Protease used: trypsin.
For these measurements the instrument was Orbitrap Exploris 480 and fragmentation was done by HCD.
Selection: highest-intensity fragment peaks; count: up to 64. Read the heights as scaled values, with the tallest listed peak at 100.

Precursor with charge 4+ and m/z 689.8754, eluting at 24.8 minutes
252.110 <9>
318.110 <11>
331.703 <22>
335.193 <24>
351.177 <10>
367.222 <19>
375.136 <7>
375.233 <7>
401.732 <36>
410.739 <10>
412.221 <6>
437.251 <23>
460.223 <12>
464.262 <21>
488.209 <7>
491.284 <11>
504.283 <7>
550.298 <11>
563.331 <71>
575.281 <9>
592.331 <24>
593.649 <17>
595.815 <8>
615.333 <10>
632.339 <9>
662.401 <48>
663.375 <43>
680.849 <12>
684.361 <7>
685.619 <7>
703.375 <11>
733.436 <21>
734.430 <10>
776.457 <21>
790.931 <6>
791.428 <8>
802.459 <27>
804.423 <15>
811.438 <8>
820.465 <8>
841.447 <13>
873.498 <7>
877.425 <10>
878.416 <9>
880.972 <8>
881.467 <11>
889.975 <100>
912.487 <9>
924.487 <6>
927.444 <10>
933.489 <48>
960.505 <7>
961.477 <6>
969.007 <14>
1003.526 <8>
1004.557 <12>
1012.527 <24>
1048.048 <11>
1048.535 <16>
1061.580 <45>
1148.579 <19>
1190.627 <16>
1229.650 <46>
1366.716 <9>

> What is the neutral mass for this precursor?
Result 2755.472 Da; calc: (m/z − 1.00728) × 4.

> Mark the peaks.
| m/z | ion |
|---|---|
| 252.110 | b2 |
| 331.703 | b6^2+ |
| 351.177 | b3 |
| 367.222 | b7^2+ |
| 375.233 | y3 |
| 401.732 | b8-18^2+ |
| 410.739 | b8^2+ |
| 437.251 | b9-18^2+ |
| 464.262 | b4 |
| 504.283 | y4 |
| 550.298 | int PTLTH |
| 563.331 | b5 |
| 593.649 | y16^3+ |
| 615.333 | y11^2+ |
| 632.339 | y5 |
| 662.401 | b6 |
| 685.619 | precursor-17^4+ |
| 703.375 | y6 |
| 733.436 | b7 |
| 790.931 | y14^2+ |
| 791.428 | y14^2+ iso1 |
| 802.459 | b8-18 |
| 804.423 | y7 |
| 820.465 | b8 |
| 841.447 | y15^2+ |
| 873.498 | b9-18 |
| 880.972 | y16-18^2+ |
| 881.467 | y16-17^2+ |
| 889.975 | y16^2+ |
| 924.487 | y17-18^2+ |
| 933.489 | y17^2+ |
| 960.505 | y18-17^2+ |
| 969.007 | y18^2+ |
| 1003.526 | y19-18^2+ |
| 1012.527 | y19^2+ |
| 1048.048 | y20^2+ |
| 1229.650 | y11 |
| 1366.716 | y12 |

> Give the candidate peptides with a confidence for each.
HNVLVVASASPTLTHPSQLTAQELSR
Match confidence: 0.99
Further peaks fit a co-eluting peptide: GMEGLDLATGVSTK, 2+, precursor 689.85. Ions: b3 318.110, y3 335.193, b4 375.136, y5 491.284, y6 592.331, y8 776.457, y10 1004.557, y11 1061.580, y12 1190.627